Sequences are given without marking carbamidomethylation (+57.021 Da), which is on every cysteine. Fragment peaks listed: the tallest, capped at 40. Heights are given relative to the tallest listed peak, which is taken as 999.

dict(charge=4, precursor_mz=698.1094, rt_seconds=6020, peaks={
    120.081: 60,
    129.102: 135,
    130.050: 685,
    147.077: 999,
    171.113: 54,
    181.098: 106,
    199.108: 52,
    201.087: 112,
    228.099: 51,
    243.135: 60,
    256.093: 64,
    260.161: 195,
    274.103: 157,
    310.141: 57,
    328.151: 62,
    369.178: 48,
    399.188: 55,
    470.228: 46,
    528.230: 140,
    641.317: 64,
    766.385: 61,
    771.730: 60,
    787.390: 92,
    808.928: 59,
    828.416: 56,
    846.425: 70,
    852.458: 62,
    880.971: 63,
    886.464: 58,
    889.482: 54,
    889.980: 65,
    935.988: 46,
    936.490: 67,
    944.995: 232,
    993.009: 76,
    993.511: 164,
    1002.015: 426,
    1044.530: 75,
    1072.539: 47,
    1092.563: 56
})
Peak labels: 147.077: y1 +Q, 260.161: y2 +L, 787.390: y7, 274.103: b3 +DGT, 846.425: b8, 852.458: b16++, 880.971: b17++ +G, 944.995: b18++ +Q, 1002.015: b19++ +N, 130.050: y1-NH3, 243.135: y2-NH3, 256.093: b3-H2O, 369.178: b4-H2O, 470.228: b5-H2O, 828.416: b8-H2O, 935.988: b18-H2O++, 936.490: b18-NH3++, 993.009: b19-H2O++, 993.511: b19-NH3++, 1092.563: b21-NH3++, 171.113: int(LG), 181.098: int(PT-H2O), 199.108: int(PT), 201.087: int(EA), 310.141: int(PTE-H2O), 328.151: int(PTE), 399.188: int(PTEA), 528.230: int(PTEAE), 641.317: int(PTEAEL)
Peptide: DGTITTKELGTVMRSLGQNPTEAELQ
Est. probability: 0.90
Mods: none | Molecular formula: C116H197N33O44S | Calculated mass: 2788.3913 Da | Bond coverage: 8 of 25 | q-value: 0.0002 | Source protein: Calmodulin isoform X1 (LOC113505800, A0A7E5WVW2) | Species: Trichoplusia ni

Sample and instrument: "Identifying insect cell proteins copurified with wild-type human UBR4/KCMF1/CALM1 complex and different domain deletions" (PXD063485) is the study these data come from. Sample origin: Trichoplusia ni. Experimental condition: strain: High Five cells; material: purified recombinant human UBR4/KCMF1/CALM1 complex with copurified insect proteins; extract: HisTrap affinity and size-exclusion purification. Cleaved with Asp-N. Spectra were acquired by HCD fragmentation; the instrument was Orbitrap Exploris 480.